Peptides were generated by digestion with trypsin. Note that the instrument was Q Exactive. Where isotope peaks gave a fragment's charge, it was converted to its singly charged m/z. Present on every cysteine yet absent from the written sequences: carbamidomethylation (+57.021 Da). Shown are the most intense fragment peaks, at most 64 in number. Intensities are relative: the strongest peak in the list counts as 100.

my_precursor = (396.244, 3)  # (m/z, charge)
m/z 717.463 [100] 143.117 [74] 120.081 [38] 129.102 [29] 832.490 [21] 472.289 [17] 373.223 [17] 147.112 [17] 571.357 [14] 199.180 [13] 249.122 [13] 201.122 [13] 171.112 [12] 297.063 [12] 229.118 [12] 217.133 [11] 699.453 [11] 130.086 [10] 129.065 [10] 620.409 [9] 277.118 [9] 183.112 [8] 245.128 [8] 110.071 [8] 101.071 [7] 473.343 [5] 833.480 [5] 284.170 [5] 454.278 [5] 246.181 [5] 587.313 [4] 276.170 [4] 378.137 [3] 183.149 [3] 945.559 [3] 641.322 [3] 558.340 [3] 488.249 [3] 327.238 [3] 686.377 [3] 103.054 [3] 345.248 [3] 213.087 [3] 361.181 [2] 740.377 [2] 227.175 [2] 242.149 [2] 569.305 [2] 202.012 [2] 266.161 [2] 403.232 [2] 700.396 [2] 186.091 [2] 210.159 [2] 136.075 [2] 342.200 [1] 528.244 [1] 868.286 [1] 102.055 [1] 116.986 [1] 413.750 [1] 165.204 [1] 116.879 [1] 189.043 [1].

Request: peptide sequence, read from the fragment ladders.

The 3+ precursor ion, m/z 396.244, has neutral mass 1185.710 Da.

y series, C-terminal residue first, counted from water plus a proton (19.018):
y1 147.112: +128.094 = K
y2 246.181: +99.069 = V
y3 345.248: +99.067 = V
y4 473.343: +128.095 = K
y5 620.409: +147.066 = F
y6 717.463: +97.054 = P
y7 832.490: +115.027 = D
Delta (MH+ - last y): 354.23 = unidentified residues

b series, reading in from the N-terminus, initial value a proton (1.007):
b(n) 129.065: +128.058 = perhaps Q, or A + G (order unknown)
b(n) 242.149: +113.084 = L/I

Between the cleavages of b 242.149 and y 832.490, by the precursor mass: 113.09 = L/I

The steps fix <128.058>LLDPFKVVK, where a mass stands for residues that they leave open. L stands for leucine or isoleucine, which have the same mass.

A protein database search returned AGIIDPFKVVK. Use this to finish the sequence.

Gap 128.058 -> AG (128.059)
Calculated mass 1185.712 Da; observed 1185.710 Da.

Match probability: 99%
Peak assignments:
147.112,y1+
246.181,y2+
345.248,y3+
473.343,y4+
620.409,y5+
717.463,y6+
832.490,y7+
558.340,y10++
129.065,b2+
242.149,b3+
129.102,y1-H2O+
130.086,y1-NH3+
327.238,y3-H2O+
101.071,a2+
342.200,internal IID
373.223,internal PFK
472.289,internal PFKV
488.249,internal DPFK
571.357,internal PFKVV
120.081,imm(F)